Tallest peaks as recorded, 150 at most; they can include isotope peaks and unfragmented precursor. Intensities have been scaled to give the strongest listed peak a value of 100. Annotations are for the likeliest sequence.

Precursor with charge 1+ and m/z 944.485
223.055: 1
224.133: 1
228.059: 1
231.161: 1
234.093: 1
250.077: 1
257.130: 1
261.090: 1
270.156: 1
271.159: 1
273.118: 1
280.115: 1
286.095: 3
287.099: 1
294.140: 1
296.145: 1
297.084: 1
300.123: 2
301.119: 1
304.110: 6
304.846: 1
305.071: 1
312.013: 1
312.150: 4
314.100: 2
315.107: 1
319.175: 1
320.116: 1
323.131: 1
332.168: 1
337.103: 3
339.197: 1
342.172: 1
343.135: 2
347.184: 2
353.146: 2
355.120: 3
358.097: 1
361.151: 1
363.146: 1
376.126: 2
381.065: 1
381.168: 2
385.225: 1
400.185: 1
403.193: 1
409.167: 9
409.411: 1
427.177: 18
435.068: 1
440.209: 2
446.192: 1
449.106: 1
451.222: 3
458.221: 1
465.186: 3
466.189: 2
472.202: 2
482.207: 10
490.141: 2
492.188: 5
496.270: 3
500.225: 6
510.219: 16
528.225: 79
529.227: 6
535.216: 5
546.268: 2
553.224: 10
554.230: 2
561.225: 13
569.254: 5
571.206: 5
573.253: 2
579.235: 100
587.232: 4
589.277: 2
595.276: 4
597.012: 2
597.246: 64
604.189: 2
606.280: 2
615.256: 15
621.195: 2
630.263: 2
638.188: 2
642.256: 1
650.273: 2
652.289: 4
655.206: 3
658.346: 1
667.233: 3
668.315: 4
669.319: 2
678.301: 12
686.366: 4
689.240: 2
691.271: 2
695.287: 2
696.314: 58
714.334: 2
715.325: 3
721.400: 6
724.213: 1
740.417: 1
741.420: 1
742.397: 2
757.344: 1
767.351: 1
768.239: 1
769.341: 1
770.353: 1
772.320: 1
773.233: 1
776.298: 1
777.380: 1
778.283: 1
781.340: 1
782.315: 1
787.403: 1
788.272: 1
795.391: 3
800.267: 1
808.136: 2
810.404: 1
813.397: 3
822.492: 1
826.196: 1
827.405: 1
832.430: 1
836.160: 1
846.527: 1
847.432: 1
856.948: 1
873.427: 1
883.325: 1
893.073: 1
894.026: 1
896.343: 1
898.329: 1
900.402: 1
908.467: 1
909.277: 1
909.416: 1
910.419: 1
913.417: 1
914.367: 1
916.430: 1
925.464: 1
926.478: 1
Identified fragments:
* 528.225 = b5
* 597.246 = b6-H2O
* 696.314 = b7-H2O
* 427.177 = b4
* 510.219 = b5-H2O
* 615.256 = b6
* 409.167 = b4-H2O
* 529.227 = b5 iso1
* 304.110 = int. SDT
* 500.225 = a5
* 312.150 = b3
* 795.391 = b8-H2O
* 813.397 = b8
* 714.334 = b7
* 926.478 = precursor-H2O
* 231.161 = y2
Proposed sequence: (-17.03)-QISDTSVVL
Estimated probability: 99%
Theoretical neutral mass: 943.4862 Da; Explained intensity: 46%; Bond coverage: 6 of 8; Observed mass: 943.478 Da

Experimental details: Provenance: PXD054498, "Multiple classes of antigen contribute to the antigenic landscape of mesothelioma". The biological source of the sample is Homo sapiens. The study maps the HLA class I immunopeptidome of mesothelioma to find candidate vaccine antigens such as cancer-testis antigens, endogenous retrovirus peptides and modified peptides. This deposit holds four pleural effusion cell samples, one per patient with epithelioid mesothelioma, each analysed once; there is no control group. The sample: material: pleural effusion cells; clinical group: epithelioid malignant pleural mesothelioma; extract: HLA class I peptides (W6/32 immunoprecipitation). Proteolytic digestion was not part of the sample preparation. Instrument used: Bruker Daltonics timsTOF series.